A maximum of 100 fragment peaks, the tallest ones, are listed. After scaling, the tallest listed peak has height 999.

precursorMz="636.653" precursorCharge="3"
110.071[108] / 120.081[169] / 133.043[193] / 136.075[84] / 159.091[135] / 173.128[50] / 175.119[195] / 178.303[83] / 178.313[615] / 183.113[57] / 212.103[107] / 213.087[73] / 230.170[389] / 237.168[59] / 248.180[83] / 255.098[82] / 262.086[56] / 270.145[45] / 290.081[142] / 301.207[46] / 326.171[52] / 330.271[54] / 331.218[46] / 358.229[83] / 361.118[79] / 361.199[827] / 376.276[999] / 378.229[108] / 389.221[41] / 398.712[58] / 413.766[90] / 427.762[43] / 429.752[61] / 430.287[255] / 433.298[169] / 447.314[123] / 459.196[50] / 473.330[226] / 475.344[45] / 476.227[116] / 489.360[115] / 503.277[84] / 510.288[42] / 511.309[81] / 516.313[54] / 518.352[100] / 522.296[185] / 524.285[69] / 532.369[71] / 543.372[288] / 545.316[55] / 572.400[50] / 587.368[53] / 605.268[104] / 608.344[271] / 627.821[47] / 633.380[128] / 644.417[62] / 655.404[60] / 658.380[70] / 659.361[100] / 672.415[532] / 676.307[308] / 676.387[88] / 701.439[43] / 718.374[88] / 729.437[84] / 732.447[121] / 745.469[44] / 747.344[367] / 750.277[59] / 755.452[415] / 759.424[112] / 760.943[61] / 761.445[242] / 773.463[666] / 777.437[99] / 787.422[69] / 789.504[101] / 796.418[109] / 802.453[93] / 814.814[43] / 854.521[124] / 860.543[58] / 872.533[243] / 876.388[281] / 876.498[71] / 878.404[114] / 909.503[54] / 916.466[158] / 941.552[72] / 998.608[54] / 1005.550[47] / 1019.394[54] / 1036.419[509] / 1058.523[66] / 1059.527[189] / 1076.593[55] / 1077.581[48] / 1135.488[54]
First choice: [+229.1629]-TVLETVC[+57.0215]EAAEDWR (99%)
Modifications: a TMT 6/10/11-plex tag on the N-terminus and carbamidomethylation on C7
Chemical formula: C79[13C]4H131N20[15N]O28S
Calculated mass: 1906.9298 Da
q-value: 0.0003
Neutral mass: 1906.937 Da
Identified fragments:
133.043: imm C(cam)
159.091: imm W
175.119: y1+
230.170: tag ion
331.218: b1+
361.118: int. C[+57.0215]EA
361.199: y2+
430.287: b2+
459.196: y3-NH3+
476.227: y3+
543.372: b3+
605.268: y4+
644.417: a4+
672.415: b4+
676.307: y5+
745.469: a5+
747.344: y6+
755.452: b5-H2O+
773.463: b5+
854.521: b6-H2O+
872.533: b6+
876.388: y7+
1019.394: y8-NH3+
1036.419: y8+
1135.488: y9+
Likely co-fragmented peptide: [+229.1629]-LSGGDHIHAGTVVGK[+229.1629]/3 at m/z 636.04, with y1+ 376.276, y2+ 433.298, y3+ 532.369, b5+ 659.361, y6+ 789.504, b6+ 796.418, y7+ 860.543, b7+ 909.503

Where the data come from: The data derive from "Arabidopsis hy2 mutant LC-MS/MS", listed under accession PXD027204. Source organism: Arabidopsis thaliana. Sample conditions: strain: Col-4; material: seedlings; genotype: wild type; medium: half-strength Murashige and Skoog, 1% sucrose, agar; fraction: 5. The protease here was trypsin. Fragment spectra were generated by HCD and measured on Orbitrap Fusion Lumos.